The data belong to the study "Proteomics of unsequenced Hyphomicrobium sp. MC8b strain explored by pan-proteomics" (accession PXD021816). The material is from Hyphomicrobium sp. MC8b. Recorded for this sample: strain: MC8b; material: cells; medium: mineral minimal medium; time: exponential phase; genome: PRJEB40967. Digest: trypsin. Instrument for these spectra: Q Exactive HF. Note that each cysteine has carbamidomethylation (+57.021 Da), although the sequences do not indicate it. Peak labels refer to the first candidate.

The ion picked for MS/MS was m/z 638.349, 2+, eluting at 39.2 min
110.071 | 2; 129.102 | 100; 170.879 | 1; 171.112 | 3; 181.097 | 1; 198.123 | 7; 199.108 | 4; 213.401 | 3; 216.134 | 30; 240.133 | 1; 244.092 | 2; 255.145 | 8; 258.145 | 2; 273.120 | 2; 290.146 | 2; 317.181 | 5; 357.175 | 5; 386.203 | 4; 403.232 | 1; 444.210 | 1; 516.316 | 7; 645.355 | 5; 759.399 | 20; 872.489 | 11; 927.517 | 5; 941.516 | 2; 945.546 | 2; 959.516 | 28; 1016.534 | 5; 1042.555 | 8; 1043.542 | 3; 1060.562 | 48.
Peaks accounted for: y9 (1060.562), b2 (216.134), y8 (959.516), y6 (759.399), y7 (872.489), y9-H2O (1042.555), y4 (516.316), b2-H2O (198.123), b3 (317.181), internal-INE (357.175), y5 (645.355), b2-NH3 (199.108), b4-H2O (386.203), y9-NH3 (1043.542), y2 (290.146), internal-NE (244.092), y2-NH3 (273.120), internal-SINE (444.210), y3 (403.232)
Candidates, best first:
* SKTSINELLRD, 0.99
Formula: C53H94N16O20
Calculated mass: 1274.6830 Da
Share of listed intensity explained: 59%
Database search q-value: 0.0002